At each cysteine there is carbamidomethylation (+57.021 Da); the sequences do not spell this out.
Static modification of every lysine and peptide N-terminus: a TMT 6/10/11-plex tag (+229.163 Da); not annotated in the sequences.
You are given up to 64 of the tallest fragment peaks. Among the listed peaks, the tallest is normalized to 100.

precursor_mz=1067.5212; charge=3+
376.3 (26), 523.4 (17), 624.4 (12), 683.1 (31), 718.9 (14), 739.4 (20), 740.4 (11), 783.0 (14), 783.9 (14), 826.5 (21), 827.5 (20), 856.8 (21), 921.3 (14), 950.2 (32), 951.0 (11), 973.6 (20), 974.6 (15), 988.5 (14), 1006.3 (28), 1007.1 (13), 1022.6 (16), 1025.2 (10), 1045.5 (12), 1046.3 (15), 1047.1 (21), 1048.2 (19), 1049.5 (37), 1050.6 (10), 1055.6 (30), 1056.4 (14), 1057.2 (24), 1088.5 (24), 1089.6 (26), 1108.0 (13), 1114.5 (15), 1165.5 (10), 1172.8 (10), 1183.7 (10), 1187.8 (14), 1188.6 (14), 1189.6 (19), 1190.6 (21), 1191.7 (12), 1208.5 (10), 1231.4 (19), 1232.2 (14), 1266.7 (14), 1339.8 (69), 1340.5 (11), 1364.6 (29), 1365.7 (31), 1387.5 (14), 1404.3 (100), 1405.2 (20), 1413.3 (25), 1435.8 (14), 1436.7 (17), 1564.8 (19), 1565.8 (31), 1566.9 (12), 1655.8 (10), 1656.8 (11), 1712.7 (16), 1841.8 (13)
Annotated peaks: 376.3: y1 +K | 523.4: y2 +F | 624.4: y3 +T | 739.4: y4 +D | 826.5: y5 +S | 973.6: y6 +F | 1088.5: y7 +D | 1189.6: y8 +T | 1022.6: b6 | 1266.7: b8 +EN(deam) | 1365.7: b9 +V | 1436.7: b10 +A | 718.9: b10++ | 1565.8: b11 +E | 783.9: b11++ | 1712.7: b12 +F | 1841.8: b13 +E | 921.3: b13++ | 950.2: b14++ +G | 1057.2: b16++ +LT | 1114.5: b17++ +D | 1339.8: b21++ | 1413.3: b22++ +F | 1404.3: b22-H2O++ | 740.4: y4 isotope | 974.6: y6 isotope | 1566.9: b11 isotope
Proposed peptide: IYNCELEN(deam)VAEFEGLTDFSDTFK
Confidence in the match: moderate
Next best: IYN(deam)CELENVAEFEGLTDFSDTFK (very weak)
Too few site-determining ions to place the modification firmly.
Protein: Myoferlin (MYOF, Q9NZM1) | Location: 1480-1502 | Protein's organism: Homo sapiens | Neutral mass: 3199.542 Da

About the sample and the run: Organism(s): Homo sapiens. The peptides come from proteins digested with trypsin. Which instrument and fragmentation? Orbitrap Fusion Lumos and CID. Fragment masses are of low resolution, good to about 0.5 m/z.